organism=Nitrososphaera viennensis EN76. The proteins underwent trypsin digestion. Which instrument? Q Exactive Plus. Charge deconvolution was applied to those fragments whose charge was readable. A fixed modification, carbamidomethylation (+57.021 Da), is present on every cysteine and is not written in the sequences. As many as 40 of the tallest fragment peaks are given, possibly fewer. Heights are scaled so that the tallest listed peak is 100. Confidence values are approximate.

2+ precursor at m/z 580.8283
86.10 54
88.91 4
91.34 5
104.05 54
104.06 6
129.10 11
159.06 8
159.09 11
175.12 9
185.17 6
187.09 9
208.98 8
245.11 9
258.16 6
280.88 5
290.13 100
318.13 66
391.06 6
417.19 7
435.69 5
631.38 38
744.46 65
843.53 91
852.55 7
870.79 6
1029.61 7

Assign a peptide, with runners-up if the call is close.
{"MWVLTLLER": 0.99}

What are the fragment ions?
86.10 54 L/I immonium
88.91 4 n/a
91.34 5 n/a
104.05 54 M immonium
104.06 6 n/a
129.10 11 n/a
159.06 8 n/a
159.09 11 W immonium
175.12 9 y1
185.17 6 n/a
187.09 9 n/a
208.98 8 n/a
245.11 9 n/a
258.16 6 n/a
280.88 5 n/a
290.13 100 a2
318.13 66 b2
391.06 6 n/a
417.19 7 b3
435.69 5 n/a
631.38 38 y5
744.46 65 y6
843.53 91 y7
852.55 7 n/a
870.79 6 n/a
1029.61 7 y8

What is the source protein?
Transcriptional regulator, PadR family (NVIE_014100, A0A060HG92), residues 3 to 11.

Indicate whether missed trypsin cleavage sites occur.
No.

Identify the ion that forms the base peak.
The identity of the m/z 290.13 peak is a2: the first 2 residues (MW), charge 1+, minus CO.